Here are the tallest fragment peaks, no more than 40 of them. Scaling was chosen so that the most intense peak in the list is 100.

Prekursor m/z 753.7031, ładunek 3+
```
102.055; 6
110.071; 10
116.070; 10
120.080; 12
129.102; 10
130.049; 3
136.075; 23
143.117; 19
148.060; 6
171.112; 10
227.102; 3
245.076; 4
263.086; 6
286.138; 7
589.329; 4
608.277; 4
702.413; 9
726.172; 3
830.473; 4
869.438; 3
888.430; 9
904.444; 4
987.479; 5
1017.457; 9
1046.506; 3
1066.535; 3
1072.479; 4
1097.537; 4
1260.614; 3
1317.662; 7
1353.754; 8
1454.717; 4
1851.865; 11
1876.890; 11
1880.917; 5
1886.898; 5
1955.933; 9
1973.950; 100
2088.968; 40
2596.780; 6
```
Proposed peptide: GIDPTGTYHGDSDLQLDRISV, probability 0.90
Chemical formula: C96H151N27O36; Calculated mass: 2258.0815 Da; Error: +2.6 ppm; Explained intensity: 67%; Cleavages seen: 9 of 20; Organism: Bos taurus; Observed mass: 2258.087 Da
Explained peaks: 589.329 y5; 702.413 y6; 830.473 y7; 1317.662 y12; 1454.717 y13; 888.430 y16++; 1876.890 y17; 1973.950 y18; 987.479 y18++; 2088.968 y19; 171.112 b2; 286.138 b3; 1955.933 y18-H2O; 143.117 a2; 110.071 immonium H; 136.075 immonium Y

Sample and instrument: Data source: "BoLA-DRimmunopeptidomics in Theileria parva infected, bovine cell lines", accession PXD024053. Sampled organism(s): Bos taurus. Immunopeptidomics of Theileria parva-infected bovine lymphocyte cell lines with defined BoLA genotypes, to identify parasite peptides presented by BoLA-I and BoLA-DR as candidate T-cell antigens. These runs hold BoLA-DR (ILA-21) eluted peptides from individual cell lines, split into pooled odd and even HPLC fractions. The workflow contained no protease digestion step.